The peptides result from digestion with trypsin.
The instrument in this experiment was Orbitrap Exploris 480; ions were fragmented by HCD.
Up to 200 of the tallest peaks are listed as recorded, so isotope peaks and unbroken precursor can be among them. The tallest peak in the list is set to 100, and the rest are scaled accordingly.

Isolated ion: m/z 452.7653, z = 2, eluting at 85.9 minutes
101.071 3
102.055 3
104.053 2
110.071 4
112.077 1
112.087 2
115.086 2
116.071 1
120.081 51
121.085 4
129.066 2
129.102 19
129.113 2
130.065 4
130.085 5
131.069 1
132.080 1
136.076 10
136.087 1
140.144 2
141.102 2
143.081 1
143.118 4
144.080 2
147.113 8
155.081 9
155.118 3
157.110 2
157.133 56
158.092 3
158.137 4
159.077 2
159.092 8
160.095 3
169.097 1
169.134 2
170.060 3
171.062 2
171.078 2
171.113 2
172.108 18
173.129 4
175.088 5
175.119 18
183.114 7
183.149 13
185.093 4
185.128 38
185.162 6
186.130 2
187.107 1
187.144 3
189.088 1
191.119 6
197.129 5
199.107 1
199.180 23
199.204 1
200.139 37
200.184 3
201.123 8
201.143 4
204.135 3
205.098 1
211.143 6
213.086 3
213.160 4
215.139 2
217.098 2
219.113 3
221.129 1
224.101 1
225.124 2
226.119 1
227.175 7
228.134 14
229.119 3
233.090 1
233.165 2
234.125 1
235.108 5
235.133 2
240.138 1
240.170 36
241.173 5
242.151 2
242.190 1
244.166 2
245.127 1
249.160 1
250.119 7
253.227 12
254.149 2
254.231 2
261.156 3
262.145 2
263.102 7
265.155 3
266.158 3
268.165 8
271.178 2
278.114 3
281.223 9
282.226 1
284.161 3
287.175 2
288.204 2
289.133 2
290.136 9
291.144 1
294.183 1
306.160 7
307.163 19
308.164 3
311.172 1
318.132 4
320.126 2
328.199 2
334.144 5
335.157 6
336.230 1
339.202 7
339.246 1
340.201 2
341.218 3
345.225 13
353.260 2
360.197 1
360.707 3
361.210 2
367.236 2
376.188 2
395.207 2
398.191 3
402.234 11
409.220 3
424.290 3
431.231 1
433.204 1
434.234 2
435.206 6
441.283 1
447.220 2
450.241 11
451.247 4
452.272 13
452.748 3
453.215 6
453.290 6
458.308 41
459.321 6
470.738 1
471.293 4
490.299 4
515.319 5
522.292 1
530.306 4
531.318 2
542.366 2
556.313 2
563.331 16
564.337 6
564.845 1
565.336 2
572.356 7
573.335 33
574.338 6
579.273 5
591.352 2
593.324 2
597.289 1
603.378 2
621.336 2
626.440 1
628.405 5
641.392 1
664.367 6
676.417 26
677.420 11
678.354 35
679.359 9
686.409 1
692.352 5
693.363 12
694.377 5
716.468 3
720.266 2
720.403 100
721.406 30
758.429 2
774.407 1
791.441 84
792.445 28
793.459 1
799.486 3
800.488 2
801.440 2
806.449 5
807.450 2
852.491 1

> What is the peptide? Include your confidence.
* IAFDLGLR (confidence 99%)

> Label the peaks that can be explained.
175.119 y1; 288.204 y2; 345.225 y3; 458.308 y4; 573.335 y5; 720.403 y6; 360.707 y6(2+); 791.441 y7; 185.128 b2; 447.220 b4; 157.110 y1-H2O; 158.092 y1-NH3; 271.178 y2-NH3; 328.199 y3-NH3; 441.283 y4-NH3; 556.313 y5-NH3; 774.407 y7-NH3; 157.133 a2; 143.118 internal-LG-CO; 171.113 internal-LG; 191.119 internal-AF-CO; 201.123 internal-DL-CO; 219.113 internal-AF; 229.119 internal-DL; 235.108 internal-FD-CO; 263.102 internal-FD; 376.188 internal-FDL; 112.087 immonium R-NH3; 120.081 immonium F; 129.113 immonium R; 121.085 immonium F isotope; 158.137 a2 isotope; 186.130 b2 isotope; 361.210 y6(2+) isotope; 574.338 y5 isotope; 721.406 y6 isotope; 792.445 y7 isotope

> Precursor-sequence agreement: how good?
Computed m/z 452.7662, giving -1.9 ppm error.

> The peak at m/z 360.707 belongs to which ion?
Peak at m/z 360.707, assigned y6(2+): the last 6 residues (FDLGLR), charge 2+.

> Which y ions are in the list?
y1, y2, y3, y4, y5, y6 and y7.

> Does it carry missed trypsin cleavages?
No site was missed.